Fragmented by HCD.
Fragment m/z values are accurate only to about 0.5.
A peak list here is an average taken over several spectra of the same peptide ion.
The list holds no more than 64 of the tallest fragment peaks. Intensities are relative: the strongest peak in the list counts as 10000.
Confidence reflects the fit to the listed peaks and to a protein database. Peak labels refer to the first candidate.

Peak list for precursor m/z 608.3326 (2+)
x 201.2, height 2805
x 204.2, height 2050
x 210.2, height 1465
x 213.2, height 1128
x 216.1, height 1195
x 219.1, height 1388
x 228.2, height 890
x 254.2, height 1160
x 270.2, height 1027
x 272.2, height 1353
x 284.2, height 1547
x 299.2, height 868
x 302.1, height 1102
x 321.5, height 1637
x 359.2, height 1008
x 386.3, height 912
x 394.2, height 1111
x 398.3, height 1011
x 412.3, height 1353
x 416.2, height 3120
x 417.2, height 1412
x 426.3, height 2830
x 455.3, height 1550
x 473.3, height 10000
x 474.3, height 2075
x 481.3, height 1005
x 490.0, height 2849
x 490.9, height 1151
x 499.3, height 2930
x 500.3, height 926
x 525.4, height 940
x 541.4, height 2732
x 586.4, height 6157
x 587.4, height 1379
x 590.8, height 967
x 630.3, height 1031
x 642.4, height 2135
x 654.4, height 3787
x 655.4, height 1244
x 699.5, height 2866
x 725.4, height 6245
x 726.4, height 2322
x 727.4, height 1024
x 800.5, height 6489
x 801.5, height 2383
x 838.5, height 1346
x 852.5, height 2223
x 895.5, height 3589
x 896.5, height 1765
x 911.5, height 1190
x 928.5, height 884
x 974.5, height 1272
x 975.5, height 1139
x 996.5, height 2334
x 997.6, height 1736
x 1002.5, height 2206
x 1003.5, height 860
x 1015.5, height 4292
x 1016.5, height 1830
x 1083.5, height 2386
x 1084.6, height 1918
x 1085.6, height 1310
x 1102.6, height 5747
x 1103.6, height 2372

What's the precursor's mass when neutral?
Result 1214.651 Da; calc: (m/z − 1.00728) × 2.

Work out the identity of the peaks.
y2 204.2, y5 473.3, y6 586.4, y7 699.5, y8 800.5, y9 928.5, y10 1015.5, y11 1102.6, b2 201.2, b6 630.3, y3-NH3 302.1, y9-NH3 911.5, b3-H2O 270.2, b5-H2O 499.3, b7-H2O 725.4, b4-H2O or y4-H2O 398.3, y4 or b4 416.2, y5 13C 474.3, y6 13C 587.4, y8 13C 801.5, y10 13C 1016.5, y11 13C 1103.6

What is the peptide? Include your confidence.
ISSQTLLGPDGK
Probability correct: 99%

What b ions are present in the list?
b2 and b6.

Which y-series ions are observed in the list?
y2, y5, y6, y7, y8, y9, y10 and y11.

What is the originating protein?
Uncharacterized protein YdiE (ydiE, P0ACX9), residues 28 to 39.

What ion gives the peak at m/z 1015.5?
The signal at m/z 1015.5 is annotated y10: the last 10 residues (SQTLLGPDGK), charge 1+.